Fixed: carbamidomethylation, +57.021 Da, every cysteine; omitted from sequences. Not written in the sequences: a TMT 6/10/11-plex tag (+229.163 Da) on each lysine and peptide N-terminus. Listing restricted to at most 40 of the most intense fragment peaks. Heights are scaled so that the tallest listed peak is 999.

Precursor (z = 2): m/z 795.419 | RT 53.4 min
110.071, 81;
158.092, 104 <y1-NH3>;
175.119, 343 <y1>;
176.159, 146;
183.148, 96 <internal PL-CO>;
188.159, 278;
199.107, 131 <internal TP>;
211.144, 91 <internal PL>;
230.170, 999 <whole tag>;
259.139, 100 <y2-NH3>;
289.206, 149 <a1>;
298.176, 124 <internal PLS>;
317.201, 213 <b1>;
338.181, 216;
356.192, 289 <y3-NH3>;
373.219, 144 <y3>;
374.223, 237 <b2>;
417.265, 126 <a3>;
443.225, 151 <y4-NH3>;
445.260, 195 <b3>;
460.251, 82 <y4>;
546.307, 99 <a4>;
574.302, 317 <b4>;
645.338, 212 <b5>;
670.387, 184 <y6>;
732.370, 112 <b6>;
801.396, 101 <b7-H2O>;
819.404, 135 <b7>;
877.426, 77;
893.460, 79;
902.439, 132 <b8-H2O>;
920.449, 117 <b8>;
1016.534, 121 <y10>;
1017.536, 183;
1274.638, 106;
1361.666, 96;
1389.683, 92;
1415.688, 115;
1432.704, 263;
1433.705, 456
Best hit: SGAQ(+0.98)ASSTPLSPTR (99%)
Modifications: deamidation on Q4
Chemical formula: C63[13C]4H113N18[15N]O25
Calculated monoisotopic mass: 1588.8260 Da
Species: Homo sapiens
Precursor neutral mass: 1588.823 Da
Stretches of unproven order: P9-L10, P12-T13

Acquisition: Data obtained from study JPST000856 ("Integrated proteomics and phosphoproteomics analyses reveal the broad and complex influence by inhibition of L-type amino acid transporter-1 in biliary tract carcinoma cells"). The sample derives from Homo sapiens. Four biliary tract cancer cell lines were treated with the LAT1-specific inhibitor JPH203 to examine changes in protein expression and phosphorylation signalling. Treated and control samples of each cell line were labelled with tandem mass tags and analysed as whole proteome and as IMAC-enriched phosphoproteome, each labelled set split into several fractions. Sample details: strain: KKU-213; material: biliary tract cancer cells; extract: whole proteome. The protein sample was treated with trypsin for digestion. The instrument used was Q Exactive.